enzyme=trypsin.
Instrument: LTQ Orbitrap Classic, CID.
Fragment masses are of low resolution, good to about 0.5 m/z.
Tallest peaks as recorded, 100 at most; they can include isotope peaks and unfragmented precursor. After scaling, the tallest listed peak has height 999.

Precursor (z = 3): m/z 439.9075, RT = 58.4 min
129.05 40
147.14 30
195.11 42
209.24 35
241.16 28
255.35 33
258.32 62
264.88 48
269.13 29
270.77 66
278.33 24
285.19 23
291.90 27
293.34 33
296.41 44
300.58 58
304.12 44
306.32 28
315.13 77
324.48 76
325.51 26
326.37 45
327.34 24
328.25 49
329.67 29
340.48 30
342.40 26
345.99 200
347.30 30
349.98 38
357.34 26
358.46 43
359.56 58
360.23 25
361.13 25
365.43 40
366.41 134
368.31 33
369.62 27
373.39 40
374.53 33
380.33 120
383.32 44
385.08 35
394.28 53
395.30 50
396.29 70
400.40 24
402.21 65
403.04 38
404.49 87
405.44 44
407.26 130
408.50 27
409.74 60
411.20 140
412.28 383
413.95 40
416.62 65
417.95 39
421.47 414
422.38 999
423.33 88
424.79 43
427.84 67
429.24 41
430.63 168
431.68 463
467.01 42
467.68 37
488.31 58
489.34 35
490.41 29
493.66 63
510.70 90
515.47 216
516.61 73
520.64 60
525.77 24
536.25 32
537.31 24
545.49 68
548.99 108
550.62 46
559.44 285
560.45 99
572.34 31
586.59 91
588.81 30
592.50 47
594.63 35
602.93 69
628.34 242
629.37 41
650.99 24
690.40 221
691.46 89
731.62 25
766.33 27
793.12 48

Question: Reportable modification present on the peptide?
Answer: Nope.

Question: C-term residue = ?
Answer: The residue is lysine (K).

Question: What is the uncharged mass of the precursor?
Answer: 1316.701 Da, where the mass equals 3 times (m/z − 1.00728).

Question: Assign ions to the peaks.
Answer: {"147.14": "y1", "488.31": "y4", "559.44": "y5", "690.40": "y6", "345.99": "y6²⁺", "628.34": "b6", "380.33": "b7²⁺", "586.59": "b11²⁺", "515.47": "b5 or y9-H2O²⁺", "560.45": "y5 M+1", "629.37": "b6 M+1", "691.46": "y6 M+1"}

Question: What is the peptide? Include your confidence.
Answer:
1. AKADELMAEVLK (very high)

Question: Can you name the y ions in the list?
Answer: y1, y4, y5 and y6.

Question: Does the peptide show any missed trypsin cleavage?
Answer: 1: after K2.